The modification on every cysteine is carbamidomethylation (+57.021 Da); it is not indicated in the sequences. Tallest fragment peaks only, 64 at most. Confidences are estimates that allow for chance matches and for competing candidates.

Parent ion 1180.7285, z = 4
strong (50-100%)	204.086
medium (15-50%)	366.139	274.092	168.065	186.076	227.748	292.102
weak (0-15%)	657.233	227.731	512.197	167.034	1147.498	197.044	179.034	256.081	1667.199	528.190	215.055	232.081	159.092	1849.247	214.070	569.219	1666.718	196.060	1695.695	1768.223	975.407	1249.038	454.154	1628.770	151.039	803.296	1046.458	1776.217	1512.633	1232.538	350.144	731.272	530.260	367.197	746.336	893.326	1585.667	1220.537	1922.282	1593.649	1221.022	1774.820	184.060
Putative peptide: LDWLGN(+2627.95)CSGLNDESYGYK as its M+1 isotope (prob. 0.90)
PTMs: an N-glycan of composition HexNAc6Hex6Fuc1NeuAc1 on N6
Elemental formula: C192H296N30O104S
Backbone bonds with an ion: 5 of 17
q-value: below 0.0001
Order taken from the database: L1-C7, S8-L10, N11-D12, E13-S14, G16-K18
Labelled peaks:
* 204.086 = HexNAc oxonium
* 366.139 = HexHexNAc oxonium
* 274.092 = NeuAc-H2O oxonium
* 168.065 = HexNAc-2H2O oxonium
* 186.076 = HexNAc-H2O oxonium
* 292.102 = NeuAc oxonium
* 657.233 = HexHexNAcNeuAc oxonium
* 512.197 = HexHexNAcFuc oxonium
* 1147.498 = Y1++
* 528.190 = Hex2HexNAc oxonium
* 159.092 = W immonium
* 975.407 = y8
* 1249.038 = Y2++
* 1232.538 = y11
* 530.260 = y4
* 367.197 = y3
* 746.336 = y6
* 1220.537 = Y1+Fuc++

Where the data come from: Enzymatic digestion was performed using trypsin. Precursor fragmentation: HCD.